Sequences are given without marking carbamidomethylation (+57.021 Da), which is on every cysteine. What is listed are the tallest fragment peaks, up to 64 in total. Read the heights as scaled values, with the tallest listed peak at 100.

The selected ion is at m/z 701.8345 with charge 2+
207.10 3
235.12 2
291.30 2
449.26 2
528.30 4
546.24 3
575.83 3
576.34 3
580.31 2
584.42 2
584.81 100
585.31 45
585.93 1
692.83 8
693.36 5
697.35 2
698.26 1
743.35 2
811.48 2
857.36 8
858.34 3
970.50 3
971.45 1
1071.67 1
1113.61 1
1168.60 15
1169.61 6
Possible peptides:
  SFPTINYMSASGK (confidence 99%)
Share of listed intensity explained: 71% | Backbone bonds with an ion: 6 of 12 | Order not shown by the fragments: S1-F2, P3-T4, S9-K13
Labelled peaks:
mz,ion
449.26,y5
580.31,y6
743.35,y7
857.36,y8
970.50,y9
1168.60,y11
584.81,y11++
235.12,b2
546.24,b5
575.83,y11-H2O++
528.30,b5-H2O
207.10,a2
692.83,precursor-H2O++
858.34,y8 13C
971.45,y9 13C
1169.61,y11 13C

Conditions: Organism of origin: Prymnesium parvum. Experimental condition: strain: 12B1; material: lyophilized cell pellet; extract: tryptic peptides (urea/SDS lysate). Proteolytic enzyme: trypsin. These are CID spectra acquired on Orbitrap Fusion. The fragment scans are low resolution (about ±0.5 m/z).